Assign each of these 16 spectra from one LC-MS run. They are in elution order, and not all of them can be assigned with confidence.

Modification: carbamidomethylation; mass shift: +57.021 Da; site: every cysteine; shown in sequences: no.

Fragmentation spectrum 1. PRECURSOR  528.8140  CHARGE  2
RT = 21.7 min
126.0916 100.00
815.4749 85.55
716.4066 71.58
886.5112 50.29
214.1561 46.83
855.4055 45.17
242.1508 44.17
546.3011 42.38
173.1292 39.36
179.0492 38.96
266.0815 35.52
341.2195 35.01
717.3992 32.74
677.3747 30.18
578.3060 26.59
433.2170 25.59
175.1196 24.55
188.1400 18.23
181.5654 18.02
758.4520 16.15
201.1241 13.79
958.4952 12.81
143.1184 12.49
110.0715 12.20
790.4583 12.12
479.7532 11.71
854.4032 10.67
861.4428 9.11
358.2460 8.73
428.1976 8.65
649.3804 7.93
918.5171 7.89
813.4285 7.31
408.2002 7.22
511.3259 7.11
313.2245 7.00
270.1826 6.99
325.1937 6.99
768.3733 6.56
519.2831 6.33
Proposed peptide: K[Acetyl]AVK[Acetyl]INSGR
Assignment confidence: 90%
Measured neutral mass: 1055.613 Da
Fragment annotation: y1 +R (175.1196) | y4 +NSG (433.2170) | y5 +I (546.3011) | y6 +K[Acetyl] (716.4066) | y7 +V (815.4749) | y8 +A (886.5112) | b2 +K[Acetyl]A (242.1508) | b3 +V (341.2195) | b4 +K[Acetyl] (511.3259) | a1 (143.1184) | a2 (214.1561) | a3 (313.2245) | int. VK[Acetyl] (270.1826) | imm(K(ac)-17) (126.0916)

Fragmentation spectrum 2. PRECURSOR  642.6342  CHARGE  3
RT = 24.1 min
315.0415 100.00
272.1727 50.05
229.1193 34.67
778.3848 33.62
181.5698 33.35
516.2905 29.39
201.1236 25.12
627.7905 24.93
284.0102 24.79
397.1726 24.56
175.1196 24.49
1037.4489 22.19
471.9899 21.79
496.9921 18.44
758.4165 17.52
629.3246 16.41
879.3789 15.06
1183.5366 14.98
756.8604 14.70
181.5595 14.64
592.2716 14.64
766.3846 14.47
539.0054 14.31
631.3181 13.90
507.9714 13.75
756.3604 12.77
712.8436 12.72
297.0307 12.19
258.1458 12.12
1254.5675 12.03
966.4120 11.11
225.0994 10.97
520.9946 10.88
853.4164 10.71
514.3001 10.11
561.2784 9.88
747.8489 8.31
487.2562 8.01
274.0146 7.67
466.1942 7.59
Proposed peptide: EDK[Acetyl]SK[Acetyl]ASNESHDLEPR
Assignment confidence: 90%
Measured neutral mass: 1924.881 Da
Fragment annotation: y1 +R (175.1196) | y2 +P (272.1727) | y4 +LE (514.3001) | y5 +D (629.3246) | y6 +H (766.3846) | y7 +S (853.4164) | y10 +SNE (1183.5366) | y10^2 (592.2716) | y11 +A (1254.5675) | y11^2 (627.7905) | y12^2 +K[Acetyl] (712.8436) | y13^2 +S (756.3604) | y14^3 +K[Acetyl] (561.2784) | y13-17^2 (747.8489) | b3-18 (397.1726) | y13^2 M+1 (756.8604)

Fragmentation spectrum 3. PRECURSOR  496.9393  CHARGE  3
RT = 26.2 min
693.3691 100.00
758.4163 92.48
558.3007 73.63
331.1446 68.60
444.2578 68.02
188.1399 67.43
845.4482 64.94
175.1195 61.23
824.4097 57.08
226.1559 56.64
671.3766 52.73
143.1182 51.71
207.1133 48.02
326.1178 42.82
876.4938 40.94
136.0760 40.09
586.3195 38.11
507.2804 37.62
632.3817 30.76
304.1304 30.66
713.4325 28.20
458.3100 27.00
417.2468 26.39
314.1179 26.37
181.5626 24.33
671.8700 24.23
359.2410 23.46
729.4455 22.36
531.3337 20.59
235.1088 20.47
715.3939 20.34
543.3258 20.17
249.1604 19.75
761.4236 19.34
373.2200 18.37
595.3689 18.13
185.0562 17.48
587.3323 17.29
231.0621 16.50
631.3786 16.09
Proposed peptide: FK[Acetyl]SAHYK[Acetyl]K[Acetyl]PTR
Assignment confidence: 90%
Measured neutral mass: 1487.796 Da
Fragment annotation: y1 +R (175.1195) | y3 +PT (373.2200) | y4 +K[Acetyl] (543.3258) | y5 +K[Acetyl] (713.4325) | y6 +Y (876.4938) | y7^2 +H (507.2804) | y9^2 +SA (586.3195) | imm(Y) (136.0760) | imm(K(ac)) (143.1182)

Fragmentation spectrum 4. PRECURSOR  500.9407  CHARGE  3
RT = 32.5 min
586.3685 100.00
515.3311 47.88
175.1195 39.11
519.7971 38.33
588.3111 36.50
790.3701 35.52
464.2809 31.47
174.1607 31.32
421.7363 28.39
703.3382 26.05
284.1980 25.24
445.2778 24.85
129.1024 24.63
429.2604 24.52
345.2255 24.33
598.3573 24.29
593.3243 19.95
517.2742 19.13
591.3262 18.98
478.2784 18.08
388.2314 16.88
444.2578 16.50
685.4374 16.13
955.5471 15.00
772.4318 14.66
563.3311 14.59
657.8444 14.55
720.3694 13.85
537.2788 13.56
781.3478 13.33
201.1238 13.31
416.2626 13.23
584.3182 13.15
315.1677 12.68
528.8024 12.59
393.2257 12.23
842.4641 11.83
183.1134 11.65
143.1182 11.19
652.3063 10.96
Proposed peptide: IK[Acetyl]SGK[Acetyl]ISDAEVNR
Assignment confidence: 90%
Measured neutral mass: 1499.800 Da
Fragment annotation: y1 +R (175.1195) | y3 +VN (388.2314) | y4 +E (517.2742) | y5 +A (588.3111) | y6 +D (703.3382) | y7 +S (790.3701) | y9^2 +K[Acetyl]I (537.2788) | b2 +IK[Acetyl] (284.1980) | b5 +SGK[Acetyl] (598.3573) | int. K[Acetyl]SG (315.1677) | imm(K(ac)) (143.1182)

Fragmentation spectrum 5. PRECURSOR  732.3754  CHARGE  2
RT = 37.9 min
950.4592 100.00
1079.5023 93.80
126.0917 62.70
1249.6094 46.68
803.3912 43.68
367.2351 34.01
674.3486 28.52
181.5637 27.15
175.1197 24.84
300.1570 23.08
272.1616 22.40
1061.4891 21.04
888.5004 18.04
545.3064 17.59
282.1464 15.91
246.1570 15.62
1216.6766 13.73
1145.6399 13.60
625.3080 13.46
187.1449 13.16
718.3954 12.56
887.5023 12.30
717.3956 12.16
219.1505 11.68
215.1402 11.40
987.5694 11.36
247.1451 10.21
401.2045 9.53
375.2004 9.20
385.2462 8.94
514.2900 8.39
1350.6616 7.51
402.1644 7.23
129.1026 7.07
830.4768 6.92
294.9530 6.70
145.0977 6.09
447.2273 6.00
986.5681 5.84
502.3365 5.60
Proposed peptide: LTK[Acetyl]EFEEK[Acetyl]EAR
Assignment confidence: 90%
Measured neutral mass: 1462.736 Da
Fragment annotation: y1 +R (175.1197) | y2 +A (246.1570) | y3 +E (375.2004) | y4 +K[Acetyl] (545.3064) | y5 +E (674.3486) | y6 +E (803.3912) | y7 +F (950.4592) | y8 +E (1079.5023) | y9 +K[Acetyl] (1249.6094) | y9^2 (625.3080) | y10 +T (1350.6616) | b2 +LT (215.1402) | b3 +K[Acetyl] (385.2462) | b4 +E (514.2900) | y8-18 (1061.4891) | b3-18 (367.2351) | a2 (187.1449) | int. TK[Acetyl] (272.1616) | int. K[Acetyl]E-18 (282.1464) | int. K[Acetyl]E (300.1570) | int. TK[Acetyl]E (401.2045) | int. K[Acetyl]EF (447.2273) | imm(K(ac)-17) (126.0917)

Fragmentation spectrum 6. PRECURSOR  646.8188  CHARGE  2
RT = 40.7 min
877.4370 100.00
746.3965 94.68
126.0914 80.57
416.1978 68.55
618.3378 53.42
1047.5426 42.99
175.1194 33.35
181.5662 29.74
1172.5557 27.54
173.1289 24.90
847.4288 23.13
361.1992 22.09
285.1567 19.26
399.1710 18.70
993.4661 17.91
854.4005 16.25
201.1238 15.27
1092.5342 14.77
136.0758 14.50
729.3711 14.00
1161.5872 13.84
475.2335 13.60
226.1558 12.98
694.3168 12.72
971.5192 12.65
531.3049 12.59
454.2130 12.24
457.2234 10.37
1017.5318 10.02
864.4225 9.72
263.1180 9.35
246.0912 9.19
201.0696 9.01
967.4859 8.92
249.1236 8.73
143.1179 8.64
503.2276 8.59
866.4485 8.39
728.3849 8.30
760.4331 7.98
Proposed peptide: MNK[Acetyl]MQSK[Acetyl]WR
Assignment confidence: 90%
Measured neutral mass: 1291.623 Da
Fragment annotation: y1 +R (175.1194) | y2 +W (361.1992) | y3 +K[Acetyl] (531.3049) | y4 +S (618.3378) | y5 +Q (746.3965) | y6 +M (877.4370) | y7 +K[Acetyl] (1047.5426) | y8 +N (1161.5872) | b2 +MN (246.0912) | b3 +K[Acetyl] (416.1978) | y5-18 (728.3849) | y5-17 (729.3711) | b3-17 (399.1710) | int. NK[Acetyl] (285.1567) | imm(K(ac)-17) (126.0914) | imm(K(ac)) (143.1179)

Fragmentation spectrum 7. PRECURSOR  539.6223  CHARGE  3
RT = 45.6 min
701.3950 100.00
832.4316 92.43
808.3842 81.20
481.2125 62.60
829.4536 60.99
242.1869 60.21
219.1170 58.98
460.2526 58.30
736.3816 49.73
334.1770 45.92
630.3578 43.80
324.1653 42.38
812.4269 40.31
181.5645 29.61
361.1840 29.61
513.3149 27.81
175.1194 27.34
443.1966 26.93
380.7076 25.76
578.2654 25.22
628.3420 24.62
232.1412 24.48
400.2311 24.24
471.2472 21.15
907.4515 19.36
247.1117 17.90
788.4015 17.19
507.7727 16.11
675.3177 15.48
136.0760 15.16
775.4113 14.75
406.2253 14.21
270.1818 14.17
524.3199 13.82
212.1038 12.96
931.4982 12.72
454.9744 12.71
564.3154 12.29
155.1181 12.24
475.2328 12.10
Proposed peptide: YK[Acetyl]M[Oxidation]PPIQAK[Acetyl]VEGR
Assignment confidence: 80%
Runners-up: another sequence or form (20%)
Measured neutral mass: 1615.845 Da
Fragment annotation: y1 +R (175.1194) | y2 +G (232.1412) | y3 +E (361.1840) | y4 +V (460.2526) | y5 +K[Acetyl] (630.3578) | y6 +A (701.3950) | y7 +Q (829.4536) | b2 +YK[Acetyl] (334.1770) | b3 +M[Oxidation] (481.2125) | b4 +P (578.2654) | b5 +P (675.3177) | b6 +I (788.4015) | y7-17 (812.4269) | y7-18^2 (406.2253) | int. K[Acetyl]V-28 (242.1869) | int. K[Acetyl]V (270.1818) | imm(Y) (136.0760)

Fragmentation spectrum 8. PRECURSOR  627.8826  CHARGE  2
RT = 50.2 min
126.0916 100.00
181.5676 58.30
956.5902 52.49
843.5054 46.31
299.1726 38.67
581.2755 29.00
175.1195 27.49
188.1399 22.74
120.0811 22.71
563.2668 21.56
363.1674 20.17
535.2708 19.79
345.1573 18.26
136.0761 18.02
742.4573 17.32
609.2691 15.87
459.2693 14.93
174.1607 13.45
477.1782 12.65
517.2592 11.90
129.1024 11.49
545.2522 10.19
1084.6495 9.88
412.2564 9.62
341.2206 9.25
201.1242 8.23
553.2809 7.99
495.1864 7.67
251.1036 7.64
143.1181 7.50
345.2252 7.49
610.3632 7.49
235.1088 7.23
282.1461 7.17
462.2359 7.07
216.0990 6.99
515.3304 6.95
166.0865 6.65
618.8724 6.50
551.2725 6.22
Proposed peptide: K[Acetyl]QLTLK[Acetyl]LNGR
Assignment confidence: 90%
Measured neutral mass: 1253.751 Da
Fragment annotation: y1 +R (175.1195) | y4 +LNG (459.2693) | y6 +LK[Acetyl] (742.4573) | y7 +T (843.5054) | y8 +L (956.5902) | y9 +Q (1084.6495) | b2 +K[Acetyl]Q (299.1726) | b3 +L (412.2564) | b2-17 (282.1461) | a1 (143.1181) | prec-18^2 (618.8724) | imm(K(ac)-17) (126.0916)

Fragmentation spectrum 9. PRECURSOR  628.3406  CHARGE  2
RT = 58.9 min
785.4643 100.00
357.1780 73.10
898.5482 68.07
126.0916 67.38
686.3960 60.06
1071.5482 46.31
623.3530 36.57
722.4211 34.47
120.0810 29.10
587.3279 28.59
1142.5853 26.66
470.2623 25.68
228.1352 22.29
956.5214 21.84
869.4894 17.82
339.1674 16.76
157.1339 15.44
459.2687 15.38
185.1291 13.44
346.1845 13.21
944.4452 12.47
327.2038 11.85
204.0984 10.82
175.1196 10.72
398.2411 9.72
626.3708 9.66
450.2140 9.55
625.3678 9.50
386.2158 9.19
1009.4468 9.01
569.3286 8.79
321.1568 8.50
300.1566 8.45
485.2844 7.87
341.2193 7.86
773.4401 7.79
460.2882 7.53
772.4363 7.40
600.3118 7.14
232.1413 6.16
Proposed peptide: IADSFVYVVSR
Assignment confidence: 99%
Measured neutral mass: 1254.667 Da
Fragment annotation: y1 +R (175.1196) | y4 +VVS (460.2882) | y5 +Y (623.3530) | y6 +V (722.4211) | y7 +F (869.4894) | y8 +S (956.5214) | y9 +D (1071.5482) | y10 +A (1142.5853) | b2 +IA (185.1291) | b3 +D (300.1566) | a2 (157.1339) | imm(F) (120.0810)

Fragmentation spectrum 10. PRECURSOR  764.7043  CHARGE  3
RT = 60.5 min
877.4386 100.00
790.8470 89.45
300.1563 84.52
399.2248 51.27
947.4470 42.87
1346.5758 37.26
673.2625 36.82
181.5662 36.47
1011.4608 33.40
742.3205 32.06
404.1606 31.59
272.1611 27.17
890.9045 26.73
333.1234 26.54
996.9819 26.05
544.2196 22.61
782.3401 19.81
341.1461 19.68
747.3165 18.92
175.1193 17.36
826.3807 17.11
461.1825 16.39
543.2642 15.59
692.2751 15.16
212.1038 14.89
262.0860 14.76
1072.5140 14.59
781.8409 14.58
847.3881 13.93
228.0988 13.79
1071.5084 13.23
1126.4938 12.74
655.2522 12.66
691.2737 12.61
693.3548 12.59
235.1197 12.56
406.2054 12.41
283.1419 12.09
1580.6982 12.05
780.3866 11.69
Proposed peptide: [Acetyl]-SGLVLSLPHGYDGQGPEHSSGR
Assignment confidence: 75%
Runners-up: another sequence or form (25%)
Measured neutral mass: 2291.091 Da
Fragment annotation: y1 +R (175.1193) | y4 +SSG (406.2054) | y5 +H (543.2642) | y8 +GPE (826.3807) | y10 +GQ (1011.4608) | y11 +D (1126.4938) | y13 +GY (1346.5758) | y14^2 +H (742.3205) | y15 +P (1580.6982) | y15^2 (790.8470) | y16^2 +L (847.3881) | y17^2 +S (890.9045) | y18^2 +L (947.4470) | y19^2 +V (996.9819) | b3 +[Acetyl]-SGL (300.1563) | b4 +V (399.2248) | y15-18^2 (781.8409) | y15-17^2 (782.3401) | a3 (272.1611) | int. PH (235.1197) | int. QGP (283.1419)

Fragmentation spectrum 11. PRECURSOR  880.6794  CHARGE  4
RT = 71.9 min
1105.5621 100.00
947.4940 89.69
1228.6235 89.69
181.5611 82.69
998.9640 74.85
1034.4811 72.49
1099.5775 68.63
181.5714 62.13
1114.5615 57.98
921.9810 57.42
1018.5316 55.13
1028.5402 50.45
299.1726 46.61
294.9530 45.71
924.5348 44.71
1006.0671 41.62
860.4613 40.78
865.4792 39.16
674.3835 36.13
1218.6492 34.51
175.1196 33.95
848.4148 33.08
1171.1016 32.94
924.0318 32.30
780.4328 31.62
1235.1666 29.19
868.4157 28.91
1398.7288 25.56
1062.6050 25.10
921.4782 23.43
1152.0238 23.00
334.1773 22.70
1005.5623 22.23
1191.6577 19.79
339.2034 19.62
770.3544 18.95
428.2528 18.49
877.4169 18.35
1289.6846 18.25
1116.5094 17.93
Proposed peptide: SFK[Acetyl]GHSHIVQDCTLTADGAYALSASWDK[Acetyl]TLR
Assignment confidence: 30%
Runners-up: another sequence or form (70%)
Measured neutral mass: 3518.688 Da
Fragment annotation: y1 +R (175.1196) | y5 (674.3835) | y6 +W (860.4613) | y7 +S (947.4940) | y8 +A (1018.5316) | y9 +S (1105.5621) | y10 +L (1218.6492) | y11 +A (1289.6846) | y15^2 (848.4148) | b13^2 (770.3544) | b15^2 +LT (877.4169) | b18^2 +ADG (998.9640) | b19^2 +A (1034.4811) | b15-18^2 (868.4157)

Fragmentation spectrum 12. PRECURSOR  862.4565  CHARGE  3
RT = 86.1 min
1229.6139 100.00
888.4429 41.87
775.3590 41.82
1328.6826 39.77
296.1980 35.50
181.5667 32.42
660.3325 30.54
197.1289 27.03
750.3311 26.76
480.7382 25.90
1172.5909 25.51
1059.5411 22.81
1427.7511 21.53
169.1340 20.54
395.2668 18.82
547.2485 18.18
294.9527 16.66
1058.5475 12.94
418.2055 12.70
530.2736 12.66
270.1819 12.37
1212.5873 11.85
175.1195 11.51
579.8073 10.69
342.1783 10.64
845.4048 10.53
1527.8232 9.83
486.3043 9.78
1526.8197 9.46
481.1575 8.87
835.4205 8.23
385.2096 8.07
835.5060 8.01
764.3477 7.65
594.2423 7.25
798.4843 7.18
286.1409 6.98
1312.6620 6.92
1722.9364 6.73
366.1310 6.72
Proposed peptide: VK[Acetyl]DSDYIPVVVVGNK[Acetyl]LDLENER
Assignment confidence: 90%
Measured neutral mass: 2584.348 Da
Fragment annotation: y1 +R (175.1195) | y3 +NE (418.2055) | y4 +E (547.2485) | y5 +L (660.3325) | y6 +D (775.3590) | y7 +L (888.4429) | y8 +K[Acetyl] (1058.5475) | y9 +N (1172.5909) | y10 +G (1229.6139) | y11 +V (1328.6826) | y12 +V (1427.7511) | y13 +V (1526.8197) | y15 +PV (1722.9364) | b2 +VK[Acetyl] (270.1819) | b3 +D (385.2096) | b6 +SDY (750.3311) | b8^2 +IP (480.7382) | b9 +V (1059.5411) | b9^2 (530.2736) | b10^2 +V (579.8073) | y10-17 (1212.5873) | b7-18 (845.4048) | int. PV-28 (169.1340) | int. PV (197.1289) | int. K[Acetyl]D (286.1409) | int. PVV (296.1980) | int. GNK[Acetyl] (342.1783) | int. SDY (366.1310) | int. PVVV (395.2668) | int. DSDY (481.1575) | y13 M+1 (1527.8232)

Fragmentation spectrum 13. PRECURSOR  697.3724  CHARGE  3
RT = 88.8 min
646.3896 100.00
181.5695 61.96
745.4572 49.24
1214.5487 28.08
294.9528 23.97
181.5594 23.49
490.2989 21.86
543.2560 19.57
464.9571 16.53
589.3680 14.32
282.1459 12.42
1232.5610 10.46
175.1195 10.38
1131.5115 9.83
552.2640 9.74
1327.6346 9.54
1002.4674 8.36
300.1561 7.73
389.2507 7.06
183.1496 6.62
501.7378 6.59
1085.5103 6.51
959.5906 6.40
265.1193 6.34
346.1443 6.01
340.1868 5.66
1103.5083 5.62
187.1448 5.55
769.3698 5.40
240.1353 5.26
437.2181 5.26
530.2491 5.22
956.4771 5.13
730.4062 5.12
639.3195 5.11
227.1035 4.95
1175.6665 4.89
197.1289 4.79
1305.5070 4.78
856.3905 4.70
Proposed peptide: [Acetyl]-SPIYQHFSETLVGVTTIR
Assignment confidence: 80%
Runners-up: another sequence or form (20%)
Measured neutral mass: 2089.095 Da
Fragment annotation: y1 +R (175.1195) | y3 +TI (389.2507) | y4 +T (490.2989) | y5 +V (589.3680) | y6 +G (646.3896) | y7 +V (745.4572) | y9 +TL (959.5906) | y11 +SE (1175.6665) | y13^2 +HF (730.4062) | b2 +[Acetyl]-SP (227.1035) | b3 +I (340.1868) | b8 (1002.4674) | b8^2 (501.7378) | b9 +E (1131.5115) | b10 +T (1232.5610) | b10-18 (1214.5487) | b11-18 (1327.6346)

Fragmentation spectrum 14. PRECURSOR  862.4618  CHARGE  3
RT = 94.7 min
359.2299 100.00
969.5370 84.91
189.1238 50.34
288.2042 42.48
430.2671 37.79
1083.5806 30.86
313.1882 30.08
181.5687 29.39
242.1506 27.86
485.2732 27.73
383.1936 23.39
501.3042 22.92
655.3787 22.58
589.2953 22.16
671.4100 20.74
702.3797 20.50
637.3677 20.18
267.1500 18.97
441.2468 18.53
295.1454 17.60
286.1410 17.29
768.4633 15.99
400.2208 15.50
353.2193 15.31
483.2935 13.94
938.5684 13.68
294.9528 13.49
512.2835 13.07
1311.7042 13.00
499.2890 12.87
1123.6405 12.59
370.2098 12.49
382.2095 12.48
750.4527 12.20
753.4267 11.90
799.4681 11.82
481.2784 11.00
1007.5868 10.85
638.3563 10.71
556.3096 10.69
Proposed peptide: FFLSGPNLDIK[Acetyl]DINPK[Acetyl]IADDIR
Assignment confidence: 35%
Runners-up: another sequence or form (65%)
Measured neutral mass: 2584.364 Da
Fragment annotation: y2 +IR (288.2042) | y5 +ADD (589.2953) | y6 +I (702.3797) | y8 +PK[Acetyl] (969.5370) | y8^2 (485.2732) | y9 +N (1083.5806) | y11 +DI (1311.7042) | b2 +FF (295.1454) | a2 (267.1500) | int. NPK[Acetyl] (382.2095)

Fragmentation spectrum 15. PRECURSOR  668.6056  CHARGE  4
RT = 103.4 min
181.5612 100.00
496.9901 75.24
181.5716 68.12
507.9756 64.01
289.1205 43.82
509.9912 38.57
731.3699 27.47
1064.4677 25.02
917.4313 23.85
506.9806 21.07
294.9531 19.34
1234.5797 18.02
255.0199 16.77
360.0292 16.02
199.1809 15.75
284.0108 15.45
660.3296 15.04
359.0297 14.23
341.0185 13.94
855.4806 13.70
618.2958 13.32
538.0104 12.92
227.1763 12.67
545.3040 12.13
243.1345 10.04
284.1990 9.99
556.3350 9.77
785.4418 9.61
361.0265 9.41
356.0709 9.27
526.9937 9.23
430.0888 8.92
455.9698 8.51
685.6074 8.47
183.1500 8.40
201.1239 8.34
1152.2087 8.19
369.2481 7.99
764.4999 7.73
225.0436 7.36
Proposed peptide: IIEVTLDALENILK[Acetyl]M[Oxidation]GEADK[Acetyl]EAR
Assignment confidence: 40%
Runners-up: another sequence or form (60%)
Measured neutral mass: 2670.393 Da
Fragment annotation: y4 (545.3040) | y5 +D (660.3296) | y6 +A (731.3699) | y8 +GE (917.4313) | y9 +M[Oxidation] (1064.4677) | y10 +K[Acetyl] (1234.5797) | b2 +II (227.1763) | b5 +EVT (556.3350) | b8 +LDA (855.4806) | a2 (199.1809)

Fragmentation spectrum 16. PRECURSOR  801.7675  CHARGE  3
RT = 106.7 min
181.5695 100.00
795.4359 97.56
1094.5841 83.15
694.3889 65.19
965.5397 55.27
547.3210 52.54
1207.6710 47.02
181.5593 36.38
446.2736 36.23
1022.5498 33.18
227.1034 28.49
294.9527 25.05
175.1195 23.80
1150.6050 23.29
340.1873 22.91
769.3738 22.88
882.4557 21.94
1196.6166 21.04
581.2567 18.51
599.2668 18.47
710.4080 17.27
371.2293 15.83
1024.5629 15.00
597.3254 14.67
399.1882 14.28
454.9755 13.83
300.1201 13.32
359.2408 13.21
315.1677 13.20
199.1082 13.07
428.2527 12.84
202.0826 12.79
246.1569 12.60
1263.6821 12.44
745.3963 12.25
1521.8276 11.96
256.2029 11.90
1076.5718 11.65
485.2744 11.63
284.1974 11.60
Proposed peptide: GDPESIK[Acetyl]ISNILEK[Acetyl]TFTSLAR
Assignment confidence: 90%
Measured neutral mass: 2402.281 Da
Fragment annotation: y1 +R (175.1195) | y2 +A (246.1569) | y3 +L (359.2408) | y4 +S (446.2736) | y5 +T (547.3210) | y6 +F (694.3889) | y7 +T (795.4359) | y8 +K[Acetyl] (965.5397) | y9 +E (1094.5841) | y10 +L (1207.6710) | y13 +SNI (1521.8276) | b6 (599.2668) | b7 +K[Acetyl] (769.3738) | b8 +I (882.4557) | b11 +SNI (1196.6166) | y9-18 (1076.5718) | b6-18 (581.2567) | int. PE-28 (199.1082) | int. SN (202.0826) | int. PE (227.1034) | int. IK[Acetyl]-28 (256.2029) | int. IK[Acetyl] (284.1974) | int. ISN (315.1677) | int. SIK[Acetyl] (371.2293) | int. ISNI (428.2527) | int. K[Acetyl]ISN (485.2744) | int. PESIK[Acetyl] (597.3254) | int. PESIK[Acetyl]I (710.4080)

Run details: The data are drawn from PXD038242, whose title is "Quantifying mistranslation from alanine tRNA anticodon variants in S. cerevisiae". Organism(s): Saccharomyces cerevisiae. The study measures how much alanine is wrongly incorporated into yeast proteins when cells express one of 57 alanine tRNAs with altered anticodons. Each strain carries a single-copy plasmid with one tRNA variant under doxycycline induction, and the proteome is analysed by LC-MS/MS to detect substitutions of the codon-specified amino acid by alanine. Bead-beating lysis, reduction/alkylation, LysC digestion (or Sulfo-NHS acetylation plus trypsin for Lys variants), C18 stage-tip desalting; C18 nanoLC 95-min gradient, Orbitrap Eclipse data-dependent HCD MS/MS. Conditions of this sample: material: cells; medium: medium lacking leucine and uracil. Digested with trypsin. Instrument: Orbitrap Eclipse (fragmentation by HCD).